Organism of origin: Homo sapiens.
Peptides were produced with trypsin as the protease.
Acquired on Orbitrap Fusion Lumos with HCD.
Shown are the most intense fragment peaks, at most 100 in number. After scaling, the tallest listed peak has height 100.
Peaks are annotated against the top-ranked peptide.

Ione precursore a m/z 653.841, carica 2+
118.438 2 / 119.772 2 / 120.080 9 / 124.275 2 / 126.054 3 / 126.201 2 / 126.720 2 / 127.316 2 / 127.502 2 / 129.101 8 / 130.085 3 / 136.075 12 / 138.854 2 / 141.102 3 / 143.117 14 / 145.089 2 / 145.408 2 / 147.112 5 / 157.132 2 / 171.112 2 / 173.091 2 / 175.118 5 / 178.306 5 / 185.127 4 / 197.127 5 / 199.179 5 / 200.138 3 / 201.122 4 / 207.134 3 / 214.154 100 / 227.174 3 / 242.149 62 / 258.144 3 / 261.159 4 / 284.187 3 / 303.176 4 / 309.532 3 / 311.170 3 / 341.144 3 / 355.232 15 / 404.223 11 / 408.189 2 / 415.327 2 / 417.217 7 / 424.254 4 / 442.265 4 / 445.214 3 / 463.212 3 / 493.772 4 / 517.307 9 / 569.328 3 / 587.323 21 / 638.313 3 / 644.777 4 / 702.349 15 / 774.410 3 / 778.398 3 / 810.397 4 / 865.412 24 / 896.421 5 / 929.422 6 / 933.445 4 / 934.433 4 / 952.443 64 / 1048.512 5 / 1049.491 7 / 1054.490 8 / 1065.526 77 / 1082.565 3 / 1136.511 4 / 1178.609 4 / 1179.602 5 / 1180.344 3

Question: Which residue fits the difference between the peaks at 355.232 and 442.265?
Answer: The gap comes to 87.033. The residue that fits is serine (S), residue mass 87.032.

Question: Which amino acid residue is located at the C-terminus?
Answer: Arginine [R].

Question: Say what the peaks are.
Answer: 175.118 (y1 +R), 303.176 (y2 +Q), 417.217 (y3 +N), 587.323 (y5 +GL), 702.349 (y6 +D), 865.412 (y7 +Y), 952.443 (y8 +S), 1065.526 (y9 +L), 1178.609 (y10 +L), 242.149 (b2 +[+57.0215]-AL), 355.232 (b3 +L), 442.265 (b4 +S), 934.433 (y8-H2O), 424.254 (b4-H2O), 214.154 (a2), 143.117 (GL-CO internal), 171.112 (GL internal), 199.179 (LL-CO internal), 201.122 (LS internal), 227.174 (LL internal), 136.075 (imm(Y))

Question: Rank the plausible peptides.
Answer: [+57.0215]-ALLSYDGLNQR
Posterior probability: 85%
Close rivals: other (15%)

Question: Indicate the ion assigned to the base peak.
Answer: m/z 214.154 represents a2, namely the first 2 residues (AL), charge 1+, minus CO.

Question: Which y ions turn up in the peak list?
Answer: y1, y2, y3, y5, y6, y7, y8, y9 and y10.

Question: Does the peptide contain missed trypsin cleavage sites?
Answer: Count: 0.